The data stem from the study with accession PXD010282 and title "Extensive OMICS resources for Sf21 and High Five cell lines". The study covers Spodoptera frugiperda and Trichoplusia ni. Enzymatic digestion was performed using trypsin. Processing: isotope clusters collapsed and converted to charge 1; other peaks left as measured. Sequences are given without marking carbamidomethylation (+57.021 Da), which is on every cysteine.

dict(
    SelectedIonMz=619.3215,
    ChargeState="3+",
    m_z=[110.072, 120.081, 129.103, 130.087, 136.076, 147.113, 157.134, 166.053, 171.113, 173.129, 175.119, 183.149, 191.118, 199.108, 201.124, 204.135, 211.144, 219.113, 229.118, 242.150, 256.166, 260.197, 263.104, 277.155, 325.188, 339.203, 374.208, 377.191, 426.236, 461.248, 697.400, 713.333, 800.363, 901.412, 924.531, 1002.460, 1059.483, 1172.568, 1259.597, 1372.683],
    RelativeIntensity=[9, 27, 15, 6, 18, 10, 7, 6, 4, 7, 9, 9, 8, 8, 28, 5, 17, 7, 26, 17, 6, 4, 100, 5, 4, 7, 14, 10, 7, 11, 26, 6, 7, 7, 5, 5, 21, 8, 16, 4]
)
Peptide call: VEVGVISLGTTSHDGTQR
Posterior probability: 99%
Chemical formula: C77H130N24O29 | Theoretical neutral mass: 1854.9436 Da | Precursor error: -0.5 ppm | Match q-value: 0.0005 | Neutral mass: 1854.943 Da
Assigned peaks:
m/z 110.072: imm H
m/z 175.119: y1
m/z 201.124: a2
m/z 229.118: b2
m/z 256.166: internal VGV
m/z 461.248: y4
m/z 713.333: y6
m/z 800.363: y7
m/z 901.412: y8
m/z 1002.460: y9
m/z 1059.483: y10
m/z 1172.568: y11
m/z 1259.597: y12
m/z 1372.683: y13